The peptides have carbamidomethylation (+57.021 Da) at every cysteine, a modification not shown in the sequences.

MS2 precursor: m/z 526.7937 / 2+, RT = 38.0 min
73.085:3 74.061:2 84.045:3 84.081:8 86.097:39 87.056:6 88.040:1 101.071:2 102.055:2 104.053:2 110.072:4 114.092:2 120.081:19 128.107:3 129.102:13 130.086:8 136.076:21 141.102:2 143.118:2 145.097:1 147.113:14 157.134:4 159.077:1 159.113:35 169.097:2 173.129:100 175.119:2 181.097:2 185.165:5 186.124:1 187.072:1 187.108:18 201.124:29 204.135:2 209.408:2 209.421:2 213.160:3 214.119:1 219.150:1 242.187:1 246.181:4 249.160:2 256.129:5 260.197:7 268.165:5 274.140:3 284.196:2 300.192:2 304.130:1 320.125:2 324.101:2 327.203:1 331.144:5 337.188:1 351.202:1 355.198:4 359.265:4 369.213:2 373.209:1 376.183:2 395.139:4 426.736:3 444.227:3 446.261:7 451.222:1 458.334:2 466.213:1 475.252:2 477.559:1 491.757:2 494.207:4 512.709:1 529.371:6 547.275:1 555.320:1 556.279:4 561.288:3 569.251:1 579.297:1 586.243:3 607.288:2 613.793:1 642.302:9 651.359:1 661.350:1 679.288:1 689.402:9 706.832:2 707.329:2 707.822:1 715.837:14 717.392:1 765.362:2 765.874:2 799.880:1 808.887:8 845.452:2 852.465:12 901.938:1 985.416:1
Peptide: SLYCAVIVK
Chance of being right: 99%
PTMs: only the fixed ones | Monoisotopic mass: 1051.5736 Da | Precursor error: -0.7 ppm | Explained intensity: 54% | Cleavages seen: 7 of 8 | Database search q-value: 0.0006 | Protein: 2,3,4,5-tetrahydropyridine-2,6-dicarboxylate N-succinyltransferase (dapD, Q0KA05) | Taxon: Cupriavidus necator | Cleavage: one end was not made by the enzyme | Order not fixed by the main ion series: S1-L2
Peaks accounted for:
- immonium K-NH3, 84.081
- immonium L/I, 86.097
- y1-H2O+, 129.102
- y1-NH3+, 130.086
- immonium Y, 136.076
- y1+, 147.113
- a2+, 173.129
- int VI-CO, 185.165
- b2+, 201.124
- int VI, 213.160
- y2+, 246.181
- int AVI, 284.196
- int YC, 324.101
- int CAV, 331.144
- y3+, 359.265
- int YCA, 395.139
- y7++, 426.736
- int CAVI, 444.227
- y4+, 458.334
- int YCAV, 494.207
- y5+, 529.371
- y6+, 689.402
- y7+, 852.465

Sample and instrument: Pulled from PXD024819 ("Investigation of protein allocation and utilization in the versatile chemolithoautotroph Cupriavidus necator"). The specimen is from Cupriavidus necator H16. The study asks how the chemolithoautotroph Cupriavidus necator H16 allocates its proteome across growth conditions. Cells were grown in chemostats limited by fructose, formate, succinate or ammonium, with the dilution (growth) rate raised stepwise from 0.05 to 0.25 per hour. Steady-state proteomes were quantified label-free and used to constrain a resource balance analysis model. The sample: strain: H16 (DSM 428); genome: GCA_000009285.2; material: whole cells; setting: chemostat steady state; medium: minimal medium, ammonium limitation (fructose carbon source); dilution rate: 0.20 per hour. The proteins had been digested by trypsin. For these measurements the instrument was Q Exactive HF and fragmentation was done by HCD.